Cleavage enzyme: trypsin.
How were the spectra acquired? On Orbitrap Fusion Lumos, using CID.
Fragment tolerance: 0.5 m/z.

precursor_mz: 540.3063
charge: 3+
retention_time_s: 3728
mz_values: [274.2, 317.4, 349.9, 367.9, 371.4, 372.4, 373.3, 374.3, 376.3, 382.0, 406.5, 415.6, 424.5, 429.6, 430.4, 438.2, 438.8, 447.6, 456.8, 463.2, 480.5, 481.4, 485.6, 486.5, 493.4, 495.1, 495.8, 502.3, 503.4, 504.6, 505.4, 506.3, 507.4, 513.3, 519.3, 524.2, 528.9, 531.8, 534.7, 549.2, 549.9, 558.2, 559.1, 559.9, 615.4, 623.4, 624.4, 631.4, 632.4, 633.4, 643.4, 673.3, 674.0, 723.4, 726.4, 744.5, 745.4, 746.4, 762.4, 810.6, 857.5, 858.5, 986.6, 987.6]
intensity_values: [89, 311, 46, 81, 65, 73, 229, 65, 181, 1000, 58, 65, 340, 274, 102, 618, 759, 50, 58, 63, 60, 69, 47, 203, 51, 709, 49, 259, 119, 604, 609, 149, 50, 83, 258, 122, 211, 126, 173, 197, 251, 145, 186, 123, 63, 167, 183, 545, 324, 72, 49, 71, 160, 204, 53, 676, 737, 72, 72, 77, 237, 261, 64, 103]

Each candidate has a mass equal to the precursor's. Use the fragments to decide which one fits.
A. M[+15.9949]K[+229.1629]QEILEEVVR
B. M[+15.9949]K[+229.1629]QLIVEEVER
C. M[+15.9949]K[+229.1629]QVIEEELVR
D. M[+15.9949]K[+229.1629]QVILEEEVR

The answer is A, M[+15.9949]K[+229.1629]QEILEEVVR.

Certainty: high
Identified fragments: 274.2 (y2) | 373.3 (y3) | 502.3 (y4) | 631.4 (y5) | 744.5 (y6) | 857.5 (y7) | 986.6 (y8) | 558.2 (y9^2) | 505.4 (b2) | 633.4 (b3) | 317.4 (b3^2) | 762.4 (b4) | 382.0 (b4^2) | 438.2 (b5^2) | 495.1 (b6^2) | 673.3 (b9^2) | 726.4 (y6-H2O) | 745.4 (b4-NH3) | 858.5 (b5-NH3) | 429.6 (y7^2 or b5-H2O^2) | 534.7 (prec-H2O^3) | 374.3 (y3+i) | 503.4 (y4+i) | 506.3 (b2+i) | 746.4 (b4-NH3+i)